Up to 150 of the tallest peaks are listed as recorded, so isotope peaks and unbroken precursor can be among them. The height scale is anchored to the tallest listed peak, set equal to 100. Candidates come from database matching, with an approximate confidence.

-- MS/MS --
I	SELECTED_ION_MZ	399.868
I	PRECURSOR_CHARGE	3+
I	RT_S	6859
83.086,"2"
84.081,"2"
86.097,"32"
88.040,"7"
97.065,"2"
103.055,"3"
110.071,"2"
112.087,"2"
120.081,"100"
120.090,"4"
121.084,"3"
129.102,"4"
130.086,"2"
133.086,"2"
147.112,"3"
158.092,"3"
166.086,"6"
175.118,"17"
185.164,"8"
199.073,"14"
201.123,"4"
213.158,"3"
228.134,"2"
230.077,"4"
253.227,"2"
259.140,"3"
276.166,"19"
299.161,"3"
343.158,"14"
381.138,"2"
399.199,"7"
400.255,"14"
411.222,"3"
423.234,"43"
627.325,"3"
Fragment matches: y1 at 175.118, y2 at 276.166, y3 at 423.234, y5 at 627.325, b2 at 228.134, b3 at 343.158, y1-NH3 at 158.092, y2-NH3 at 259.140, internal ND at 230.077, imm. L/I at 86.097, imm. D at 88.040, imm. R-NH3 at 112.087, imm. F at 120.081, imm. F+i at 121.084
ID: LNDIDGFFTR
Chance of being right: 0.99
Modified residues: none | Chemical formula: C54H80N14O17 | Calculated mass: 1196.5826 Da | Cleavages seen: 6 of 9 | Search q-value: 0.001 | Observed mass: 1196.582 Da | Order taken from the database: L1-N2, I4-D5, G6-F7

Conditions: Peptides were produced with trypsin as the protease. Tandem mass spectra were obtained on Q Exactive Plus.